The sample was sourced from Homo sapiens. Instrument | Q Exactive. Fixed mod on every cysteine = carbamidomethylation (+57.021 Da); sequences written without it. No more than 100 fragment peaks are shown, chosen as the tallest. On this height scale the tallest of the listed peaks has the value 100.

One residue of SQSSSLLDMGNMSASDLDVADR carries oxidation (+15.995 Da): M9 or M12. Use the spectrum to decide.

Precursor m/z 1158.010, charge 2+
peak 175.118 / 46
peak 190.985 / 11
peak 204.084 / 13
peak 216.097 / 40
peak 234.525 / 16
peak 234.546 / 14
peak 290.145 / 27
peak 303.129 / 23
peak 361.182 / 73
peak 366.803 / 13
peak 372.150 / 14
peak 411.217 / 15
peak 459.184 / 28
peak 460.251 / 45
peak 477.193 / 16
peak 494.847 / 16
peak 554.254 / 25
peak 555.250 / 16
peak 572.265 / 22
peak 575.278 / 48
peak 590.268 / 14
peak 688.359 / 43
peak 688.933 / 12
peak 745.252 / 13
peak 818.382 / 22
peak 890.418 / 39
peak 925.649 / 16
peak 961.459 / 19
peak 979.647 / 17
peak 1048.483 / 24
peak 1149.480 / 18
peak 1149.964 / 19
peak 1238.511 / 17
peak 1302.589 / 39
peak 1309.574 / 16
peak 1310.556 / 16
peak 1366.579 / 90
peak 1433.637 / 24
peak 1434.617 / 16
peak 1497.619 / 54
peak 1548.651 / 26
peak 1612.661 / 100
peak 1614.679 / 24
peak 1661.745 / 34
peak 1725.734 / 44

Take y12 at 1309.574 and y13 at 1366.579: this evidence fits M12 and not M9. So it is M12: SQSSSLLDMGNM[+15.9949]SASDLDVADR.

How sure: confident
Peak annotations:
y1	175.118
b2	216.097
y2	290.145
b3	303.129
y3	361.182
b4-H2O	372.150
b5-H2O	459.184
y4	460.251
b5	477.193
b6-H2O	572.265
y5	575.278
b6	590.268
y6	688.359
b8	818.382
y8	890.418
y9	961.459
y10	1048.483
prec-NH3++	1149.480
prec-NH3++ isotope	1149.964
y13-CH4SO	1302.589
y12	1309.574
y12 isotope	1310.556
y13	1366.579
y14-CH4SO	1433.637
y14-CH4SO isotope	1434.617
y14	1497.619
y15-CH4SO	1548.651
y15	1612.661
y16-CH4SO	1661.745
y16	1725.734